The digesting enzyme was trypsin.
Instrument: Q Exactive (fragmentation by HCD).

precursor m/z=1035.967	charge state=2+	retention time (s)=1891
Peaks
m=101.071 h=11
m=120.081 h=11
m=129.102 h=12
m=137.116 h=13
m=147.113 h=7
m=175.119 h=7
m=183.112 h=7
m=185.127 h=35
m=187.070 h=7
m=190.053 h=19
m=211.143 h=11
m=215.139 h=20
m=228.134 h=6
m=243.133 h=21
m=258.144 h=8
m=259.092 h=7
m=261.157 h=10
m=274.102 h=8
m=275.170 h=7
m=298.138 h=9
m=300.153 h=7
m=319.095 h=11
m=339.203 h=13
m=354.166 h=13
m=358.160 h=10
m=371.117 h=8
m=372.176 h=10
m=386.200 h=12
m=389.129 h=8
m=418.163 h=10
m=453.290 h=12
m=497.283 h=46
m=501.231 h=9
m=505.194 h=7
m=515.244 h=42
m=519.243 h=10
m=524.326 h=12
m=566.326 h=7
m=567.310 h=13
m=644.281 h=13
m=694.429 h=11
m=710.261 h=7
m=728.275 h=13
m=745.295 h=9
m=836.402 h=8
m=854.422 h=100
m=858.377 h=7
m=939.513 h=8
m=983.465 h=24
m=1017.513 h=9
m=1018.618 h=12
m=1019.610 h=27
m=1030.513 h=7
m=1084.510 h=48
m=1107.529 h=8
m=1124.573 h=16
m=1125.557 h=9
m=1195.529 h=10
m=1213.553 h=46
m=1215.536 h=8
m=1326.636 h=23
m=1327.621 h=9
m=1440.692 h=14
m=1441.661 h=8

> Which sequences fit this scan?
IEDSGENLETEPLESQDR(+10) [near certain, 99%]

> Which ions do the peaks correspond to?
m/z 101.071: imm. Q
m/z 185.127: y(1)
m/z 187.070: internal GE
m/z 211.143: internal PL
m/z 215.139: a(2)
m/z 228.134: internal NL
m/z 243.133: b(2)
m/z 274.102: internal SGE
m/z 300.153: y(2)
m/z 358.160: b(3)
m/z 389.129: internal EDSG
m/z 515.244: y(4)
m/z 644.281: y(5)
m/z 728.275: b(7)-NH3
m/z 745.295: b(7)
m/z 854.422: y(7)
m/z 858.377: b(8)
m/z 983.465: y(8)
m/z 1084.510: y(9)
m/z 1213.553: y(10)
m/z 1326.636: y(11)
m/z 1440.692: y(12)

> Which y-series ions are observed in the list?
y1, y2, y4, y5, y7, y8, y9, y10, y11 and y12.

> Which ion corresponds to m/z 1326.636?
At m/z 1326.636: y(11), corresponding to the last 11 residues (LETEPLESQDR), charge 1+.

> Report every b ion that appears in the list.
b2, b3, b7 and b8.

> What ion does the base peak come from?
The identity of the m/z 854.422 peak is y(7): the last 7 residues (PLESQDR), charge 1+.